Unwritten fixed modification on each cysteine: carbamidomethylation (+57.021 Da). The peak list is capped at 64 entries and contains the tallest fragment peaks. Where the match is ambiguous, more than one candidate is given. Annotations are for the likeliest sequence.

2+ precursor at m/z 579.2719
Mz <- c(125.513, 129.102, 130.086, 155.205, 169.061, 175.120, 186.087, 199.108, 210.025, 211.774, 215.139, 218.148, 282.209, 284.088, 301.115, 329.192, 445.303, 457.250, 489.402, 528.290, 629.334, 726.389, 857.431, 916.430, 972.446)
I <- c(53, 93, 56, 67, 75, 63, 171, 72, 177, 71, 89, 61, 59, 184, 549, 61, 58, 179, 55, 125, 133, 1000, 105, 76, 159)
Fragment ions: {"175.120": "y1", "329.192": "y3", "457.250": "y5", "528.290": "y6", "629.334": "y7", "726.389": "y8", "857.431": "y9", "972.446": "y10", "186.087": "b2", "301.115": "b3", "169.061": "b2-NH3", "284.088": "b3-NH3", "199.108": "int PT"}
Candidate sequences: {"GQDMPTAGAPGR": "99%"}
Modifications: none
Formula: C46H76N16O17S
Error: -0.2 ppm
Explained intensity: 76%
Bond coverage: 8 of 11
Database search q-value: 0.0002
Measured neutral mass: 1156.529 Da

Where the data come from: Protease: trypsin. MS instrument: Q Exactive | fragmentation: HCD.